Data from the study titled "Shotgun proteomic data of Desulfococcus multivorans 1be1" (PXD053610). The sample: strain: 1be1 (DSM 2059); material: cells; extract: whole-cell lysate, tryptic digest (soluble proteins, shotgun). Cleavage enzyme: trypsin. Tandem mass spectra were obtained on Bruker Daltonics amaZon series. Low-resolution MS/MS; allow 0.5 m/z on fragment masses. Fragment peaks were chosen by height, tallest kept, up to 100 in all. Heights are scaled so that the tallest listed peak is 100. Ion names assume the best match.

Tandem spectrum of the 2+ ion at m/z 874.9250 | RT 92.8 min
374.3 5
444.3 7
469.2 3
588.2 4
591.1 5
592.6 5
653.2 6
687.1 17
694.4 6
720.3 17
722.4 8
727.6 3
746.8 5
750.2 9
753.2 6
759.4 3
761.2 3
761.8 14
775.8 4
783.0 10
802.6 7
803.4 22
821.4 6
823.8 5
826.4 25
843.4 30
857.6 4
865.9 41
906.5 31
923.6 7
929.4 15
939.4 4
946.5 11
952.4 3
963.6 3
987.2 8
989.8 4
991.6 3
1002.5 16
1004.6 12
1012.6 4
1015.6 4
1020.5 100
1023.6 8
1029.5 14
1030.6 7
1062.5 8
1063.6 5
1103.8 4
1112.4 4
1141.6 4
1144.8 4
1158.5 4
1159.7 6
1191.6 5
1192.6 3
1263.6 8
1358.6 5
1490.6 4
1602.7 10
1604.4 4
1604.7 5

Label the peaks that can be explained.
  374.3 y(3)
  720.3 y(6)
  906.5 y(7)
  1062.5 y(9)
  1191.6 y(10)
  761.8 y(13)^2
  687.1 b(6)
  843.4 b(8)
  1029.5 b(9)
  1158.5 b(10)
  1602.7 b(14)
  469.2 b(4)-18
  826.4 b(8)-17
  1141.6 b(10)-17
  1358.6 b(12)-17
  865.9 prec-18^2
  1030.6 b(9) M+1
  1063.6 y(9) M+1
  1192.6 y(10) M+1

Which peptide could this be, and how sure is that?
INQMAEGVWEGC(cam)NIK - confident, 99%

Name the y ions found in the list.
y3, y6, y7, y9, y10 and y13.

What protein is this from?
FAD dependent oxidoreductase (dsmv_1465, S7U0M9), residues 234 to 248.